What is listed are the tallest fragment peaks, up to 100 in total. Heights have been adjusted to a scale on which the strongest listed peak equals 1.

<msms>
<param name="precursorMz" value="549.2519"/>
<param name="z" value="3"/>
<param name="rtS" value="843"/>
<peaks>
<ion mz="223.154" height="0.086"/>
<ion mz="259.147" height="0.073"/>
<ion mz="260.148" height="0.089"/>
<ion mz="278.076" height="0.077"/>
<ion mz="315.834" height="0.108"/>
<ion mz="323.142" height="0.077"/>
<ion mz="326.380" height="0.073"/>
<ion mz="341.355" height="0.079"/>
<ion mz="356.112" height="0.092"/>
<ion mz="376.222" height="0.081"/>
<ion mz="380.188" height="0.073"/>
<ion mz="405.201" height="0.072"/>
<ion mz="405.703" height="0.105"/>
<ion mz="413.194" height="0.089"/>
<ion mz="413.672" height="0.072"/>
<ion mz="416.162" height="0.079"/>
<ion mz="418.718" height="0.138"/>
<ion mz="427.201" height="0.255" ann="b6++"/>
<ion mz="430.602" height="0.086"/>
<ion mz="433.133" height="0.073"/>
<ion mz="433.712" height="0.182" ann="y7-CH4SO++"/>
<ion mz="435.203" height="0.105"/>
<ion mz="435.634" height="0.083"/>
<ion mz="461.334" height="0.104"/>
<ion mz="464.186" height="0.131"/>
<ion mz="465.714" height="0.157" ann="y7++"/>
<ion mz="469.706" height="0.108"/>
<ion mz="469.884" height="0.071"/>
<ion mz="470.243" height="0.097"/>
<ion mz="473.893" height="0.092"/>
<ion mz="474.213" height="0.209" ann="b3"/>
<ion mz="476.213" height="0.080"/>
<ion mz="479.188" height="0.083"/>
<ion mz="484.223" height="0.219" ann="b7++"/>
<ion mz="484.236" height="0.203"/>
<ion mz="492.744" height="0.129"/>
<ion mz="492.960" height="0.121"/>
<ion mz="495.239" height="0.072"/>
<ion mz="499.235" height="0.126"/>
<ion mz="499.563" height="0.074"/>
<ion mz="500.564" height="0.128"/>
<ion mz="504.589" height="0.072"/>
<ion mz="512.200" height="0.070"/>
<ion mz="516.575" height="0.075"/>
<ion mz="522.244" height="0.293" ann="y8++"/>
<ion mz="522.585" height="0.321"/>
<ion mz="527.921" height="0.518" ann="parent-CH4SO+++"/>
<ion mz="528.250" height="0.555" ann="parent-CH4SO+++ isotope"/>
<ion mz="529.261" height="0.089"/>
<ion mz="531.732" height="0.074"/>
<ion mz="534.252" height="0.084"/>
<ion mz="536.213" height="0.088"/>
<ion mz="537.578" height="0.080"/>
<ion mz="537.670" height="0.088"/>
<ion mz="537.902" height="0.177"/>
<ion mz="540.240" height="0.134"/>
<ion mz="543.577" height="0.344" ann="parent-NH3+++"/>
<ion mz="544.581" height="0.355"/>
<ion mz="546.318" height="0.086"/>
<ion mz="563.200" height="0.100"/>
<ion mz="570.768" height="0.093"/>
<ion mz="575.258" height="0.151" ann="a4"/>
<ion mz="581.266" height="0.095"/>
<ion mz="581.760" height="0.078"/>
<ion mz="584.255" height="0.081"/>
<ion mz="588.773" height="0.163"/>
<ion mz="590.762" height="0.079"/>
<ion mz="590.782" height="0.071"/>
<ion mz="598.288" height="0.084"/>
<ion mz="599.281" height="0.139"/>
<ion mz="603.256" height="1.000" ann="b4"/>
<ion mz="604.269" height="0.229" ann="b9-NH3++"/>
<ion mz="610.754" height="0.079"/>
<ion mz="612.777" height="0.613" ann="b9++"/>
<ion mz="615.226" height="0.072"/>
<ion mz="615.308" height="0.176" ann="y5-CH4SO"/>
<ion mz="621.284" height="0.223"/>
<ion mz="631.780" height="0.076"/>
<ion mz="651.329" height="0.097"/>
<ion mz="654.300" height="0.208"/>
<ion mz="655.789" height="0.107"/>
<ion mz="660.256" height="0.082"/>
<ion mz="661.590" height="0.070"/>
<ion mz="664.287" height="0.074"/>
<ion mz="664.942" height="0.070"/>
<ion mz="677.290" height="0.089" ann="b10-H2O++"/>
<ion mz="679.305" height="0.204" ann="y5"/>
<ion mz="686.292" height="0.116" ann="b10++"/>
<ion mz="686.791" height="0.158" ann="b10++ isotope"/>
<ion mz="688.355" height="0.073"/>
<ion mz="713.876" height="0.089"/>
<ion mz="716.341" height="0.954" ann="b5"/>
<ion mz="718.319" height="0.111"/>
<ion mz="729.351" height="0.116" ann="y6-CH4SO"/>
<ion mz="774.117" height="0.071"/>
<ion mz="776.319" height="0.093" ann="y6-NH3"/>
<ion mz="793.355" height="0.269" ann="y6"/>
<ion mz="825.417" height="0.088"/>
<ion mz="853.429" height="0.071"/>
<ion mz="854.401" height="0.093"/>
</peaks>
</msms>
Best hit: [+57.0215]-RMEELHNQEM[+15.9949]QK (toss-up); else RM[+57.0215]EELHNQEM[+15.9949]QK (long shot); else RME[+57.0215]ELHNQEM[+15.9949]QK (long shot)
Observed mass: 1644.734 Da

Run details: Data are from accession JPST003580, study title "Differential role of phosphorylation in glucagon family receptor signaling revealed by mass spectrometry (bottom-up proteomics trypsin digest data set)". Sample species: Homo sapiens. Experimental condition: strain: FreeStyle 293-F; material: cells; treatment: biotinylated GCGR agonist; dose: 1 µM; time: 10 min. Proteolysis was carried out with trypsin.